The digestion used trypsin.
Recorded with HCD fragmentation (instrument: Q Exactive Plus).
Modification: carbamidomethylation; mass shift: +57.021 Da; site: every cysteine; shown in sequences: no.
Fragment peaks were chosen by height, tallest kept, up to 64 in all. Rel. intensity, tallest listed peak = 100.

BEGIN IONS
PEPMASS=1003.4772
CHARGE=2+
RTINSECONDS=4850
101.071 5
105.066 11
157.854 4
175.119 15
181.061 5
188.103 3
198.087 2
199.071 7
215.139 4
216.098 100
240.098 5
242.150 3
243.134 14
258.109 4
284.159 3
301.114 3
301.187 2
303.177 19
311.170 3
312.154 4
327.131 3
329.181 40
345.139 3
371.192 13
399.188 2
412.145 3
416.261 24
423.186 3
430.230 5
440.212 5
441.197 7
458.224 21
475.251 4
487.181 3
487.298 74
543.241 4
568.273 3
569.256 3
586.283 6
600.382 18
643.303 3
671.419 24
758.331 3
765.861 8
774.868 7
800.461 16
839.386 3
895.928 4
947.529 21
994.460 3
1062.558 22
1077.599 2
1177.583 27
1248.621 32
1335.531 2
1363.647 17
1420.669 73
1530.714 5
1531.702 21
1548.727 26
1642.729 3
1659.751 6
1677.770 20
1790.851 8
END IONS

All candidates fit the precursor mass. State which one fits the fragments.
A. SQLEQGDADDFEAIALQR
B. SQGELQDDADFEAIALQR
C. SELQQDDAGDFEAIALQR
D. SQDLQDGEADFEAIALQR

Candidate A, SQLEQGDADDFEAIALQR. Matched b and y ions per candidate: 26 for A, 17 for B, 15 for C and 13 for D.

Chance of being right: 0.99
Labelled peaks: 175.12 y1+ | 303.18 y2+ | 416.26 y3+ | 487.30 y4+ | 600.38 y5+ | 671.42 y6+ | 800.46 y7+ | 947.53 y8+ | 1062.56 y9+ | 1177.58 y10+ | 1248.62 y11+ | 1363.65 y12+ | 1420.67 y13+ | 1548.73 y14+ | 774.87 y14++ | 1677.77 y15+ | 839.39 y15++ | 1790.85 y16+ | 895.93 y16++ | 216.10 b2+ | 329.18 b3+ | 458.22 b4+ | 586.28 b5+ | 643.30 b6+ | 758.33 b7+ | 1335.53 b12+ | 1530.71 y14-H2O+ | 1531.70 y14-NH3+ | 765.86 y14-H2O++ | 1659.75 y15-H2O+ | 198.09 b2-H2O+ | 199.07 b2-NH3+ | 311.17 b3-H2O+ | 312.15 b3-NH3+ | 440.21 b4-H2O+ | 441.20 b4-NH3+ | 568.27 b5-H2O+ | 569.26 b5-NH3+ | 188.10 a2+ | 301.19 a3+ | 430.23 a4+ | 215.14 int(LE-CO) | 240.10 int(EQ-H2O) | 242.15 int(QL) | 243.13 int(LE) | 258.11 int(EQ) | 301.11 int(QGD) | 371.19 int(QLE) | 101.07 Imm-Q